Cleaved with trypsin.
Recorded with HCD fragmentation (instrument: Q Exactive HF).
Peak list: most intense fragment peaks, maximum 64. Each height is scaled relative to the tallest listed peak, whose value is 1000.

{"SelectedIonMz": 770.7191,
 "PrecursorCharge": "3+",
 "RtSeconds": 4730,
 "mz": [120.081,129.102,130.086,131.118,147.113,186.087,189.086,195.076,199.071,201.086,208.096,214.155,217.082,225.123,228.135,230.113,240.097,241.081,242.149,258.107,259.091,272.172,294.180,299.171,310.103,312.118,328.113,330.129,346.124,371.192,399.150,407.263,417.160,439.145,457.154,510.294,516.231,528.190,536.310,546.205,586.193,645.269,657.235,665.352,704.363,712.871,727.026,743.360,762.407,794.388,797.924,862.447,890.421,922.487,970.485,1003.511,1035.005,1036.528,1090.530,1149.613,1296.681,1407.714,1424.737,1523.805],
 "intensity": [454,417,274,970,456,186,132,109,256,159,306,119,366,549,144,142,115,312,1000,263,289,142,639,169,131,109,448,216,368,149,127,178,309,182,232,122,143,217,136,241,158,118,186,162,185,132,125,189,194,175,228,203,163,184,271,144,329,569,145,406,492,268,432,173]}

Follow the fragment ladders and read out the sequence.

Given a precursor m/z of 770.7191 and a charge of 3+, the neutral mass equals 2309.135 Da.

y series, C-terminal residue first, counted from water plus a proton (19.018):
y1 147.113: +128.095 = K
y2 294.180: +147.067 = F
y3 407.263: +113.083 = L/I
y4 536.310: +129.047 = E
y5 665.352: +129.042 = E
y6 794.388: +129.036 = E
y7 922.487: +128.099 = K
y8 1036.528: +114.041 = N
y9 1149.613: +113.085 = L/I
y10 1296.681: +147.068 = F
y11 1424.737: +128.056 = Q
y12 1523.805: +99.068 = V
Intact peptide (MH+) less the final y ion: 786.34 = an unresolved gap

Series: b; read from: N-terminus; start: a proton (1.007):
b2 242.149: +241.142 = a mass that would fit L/I + Q
b3 371.192: +129.043 = E

b 371.192 plus y 1523.805 differs from the neutral mass plus two protons by 416.15 = an unresolved gap

From these steps alone: (241.142 Da)E(416.15 Da)VQFLNKEEELFK. Any L could be I.

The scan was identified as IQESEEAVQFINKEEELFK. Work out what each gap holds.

241.142: IQ, 241.143 by calculation
416.15: SEEA, 416.154 by calculation
Peptide mass: 2309.143 Da (calculated).

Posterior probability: 99%
Ions assigned: 147.113 = y1, 294.180 = y2, 407.263 = y3, 536.310 = y4, 665.352 = y5, 794.388 = y6, 922.487 = y7, 1036.528 = y8, 1149.613 = y9, 1296.681 = y10, 1424.737 = y11, 712.871 = y11 2+, 1523.805 = y12, 762.407 = y12 2+, 797.924 = y13 2+, 862.447 = y14 2+, 970.485 = y16 2+, 1035.005 = y17 2+, 242.149 = b2, 371.192 = b3, 129.102 = y1-H2O, 130.086 = y1-NH3, 1407.714 = y11-NH3, 704.363 = y11-NH3 2+, 1090.530 = y18-NH3 2+, 225.123 = b2-NH3, 214.155 = a2, 189.086 = int. ES-CO, 199.071 = int. ES-H2O, 201.086 = int. EA, 217.082 = int. ES, 228.135 = int. VQ, 230.113 = int. QE-CO, 240.097 = int. QE-H2O, 241.081 = int. EE-H2O, 258.107 = int. QE, 259.091 = int. EE, 299.171 = int. AVQ, 312.118 = int. EEA-H2O, 328.113 = int. ESE-H2O, 330.129 = int. EEA, 346.124 = int. ESE, 417.160 = int. SEEA, 516.231 = int. KEEE, 120.081 = imm(F)